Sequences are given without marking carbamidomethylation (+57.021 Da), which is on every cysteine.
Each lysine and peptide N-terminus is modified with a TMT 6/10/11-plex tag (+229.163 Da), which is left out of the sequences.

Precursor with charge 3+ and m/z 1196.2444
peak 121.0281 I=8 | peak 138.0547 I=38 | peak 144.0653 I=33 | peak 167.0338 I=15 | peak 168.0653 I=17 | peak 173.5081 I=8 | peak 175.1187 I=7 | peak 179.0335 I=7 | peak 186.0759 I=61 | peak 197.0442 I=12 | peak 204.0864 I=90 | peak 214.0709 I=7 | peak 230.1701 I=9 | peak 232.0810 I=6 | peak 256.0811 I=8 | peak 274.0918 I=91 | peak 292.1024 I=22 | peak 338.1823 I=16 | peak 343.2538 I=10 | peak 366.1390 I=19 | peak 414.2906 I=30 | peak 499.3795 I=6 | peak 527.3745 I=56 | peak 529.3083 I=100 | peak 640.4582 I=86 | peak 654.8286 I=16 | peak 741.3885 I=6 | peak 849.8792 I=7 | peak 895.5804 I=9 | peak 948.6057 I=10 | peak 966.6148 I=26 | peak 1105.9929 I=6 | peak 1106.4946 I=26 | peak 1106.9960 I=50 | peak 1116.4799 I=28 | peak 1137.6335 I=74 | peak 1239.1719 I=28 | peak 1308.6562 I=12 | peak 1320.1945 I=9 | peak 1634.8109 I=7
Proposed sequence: LAILPASAPPATSNPDPAVSR plus O-linked sugar of composition HexNAc2Hex2NeuAc2 (+1312.455 Da), site not determined
Probability: 90%
Neutral mass: 3585.711 Da
Peak labels: 138.0547 ox HexNAc fragment; 144.0653 ox HexNAc fragment; 168.0653 ox HexNAc-2H2O; 175.1187 y1; 186.0759 ox HexNAc-H2O; 204.0864 ox HexNAc; 230.1701 tag ion; 274.0918 ox NeuAc-H2O; 292.1024 ox NeuAc; 343.2538 b1; 366.1390 ox HexHexNAc; 414.2906 b2; 499.3795 a3; 527.3745 b3; 529.3083 y5; 640.4582 b4; 654.8286 y13(2+); 741.3885 y7; 895.5804 b7; 948.6057 b8-H2O; 966.6148 b8; 1137.6335 Y0(2+); 1239.1719 Y1(2+); 1308.6562 y13; 1634.8109 y17

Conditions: Species of origin: Homo sapiens. Experimental condition: material: pituitary tumour tissue; clinical group: non-functioning pituitary tumour; extract: TiO2 phosphopeptide enrichment; tmt channels: non-invasive/non-recurrent (126), invasive (127, 129), recurrent (130); fraction: bRPLC fraction 10. Enzyme: trypsin. Acquired on LTQ Orbitrap with HCD.